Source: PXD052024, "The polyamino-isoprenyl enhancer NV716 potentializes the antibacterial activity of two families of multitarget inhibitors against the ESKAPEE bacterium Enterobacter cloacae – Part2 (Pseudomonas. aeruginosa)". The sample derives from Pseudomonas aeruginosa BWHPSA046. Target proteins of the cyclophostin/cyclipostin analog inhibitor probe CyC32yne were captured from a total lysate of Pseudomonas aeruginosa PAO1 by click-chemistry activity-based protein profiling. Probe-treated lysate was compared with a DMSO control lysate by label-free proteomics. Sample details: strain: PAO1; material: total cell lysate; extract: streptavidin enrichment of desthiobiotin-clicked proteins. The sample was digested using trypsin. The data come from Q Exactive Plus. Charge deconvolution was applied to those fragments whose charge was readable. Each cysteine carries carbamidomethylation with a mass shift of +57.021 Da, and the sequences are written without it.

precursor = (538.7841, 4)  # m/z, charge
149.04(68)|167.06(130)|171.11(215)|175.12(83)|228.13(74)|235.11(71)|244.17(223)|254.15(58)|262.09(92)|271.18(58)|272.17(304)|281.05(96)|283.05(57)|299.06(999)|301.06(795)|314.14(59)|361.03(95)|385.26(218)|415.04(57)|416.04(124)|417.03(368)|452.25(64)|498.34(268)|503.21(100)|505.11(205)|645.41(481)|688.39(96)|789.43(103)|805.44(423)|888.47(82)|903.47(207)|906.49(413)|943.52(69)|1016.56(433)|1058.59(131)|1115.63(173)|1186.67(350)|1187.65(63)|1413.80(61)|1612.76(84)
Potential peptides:
1) EYIDFAGGIAVLNTGHLHPK [90%]
PTMs: none
Chemical formula: C99H150N26O28
Precursor error: -1.9 ppm
Share of listed intensity explained: 23%
Bonds covered: 8 of 19
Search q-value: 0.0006
Stretches of unproven order: E1-A6, G7-I9, G15-H18, P19-K20
Ion assignments: 228.13 = int(GGI) | 244.17 = y2 | 452.25 = y8²⁺ | 503.21 = b4-H2O | 688.39 = y6 | 789.43 = y7 | 903.47 = y8 | 1016.56 = y9 | 1115.63 = y10 | 1186.67 = y11 | 1413.80 = y14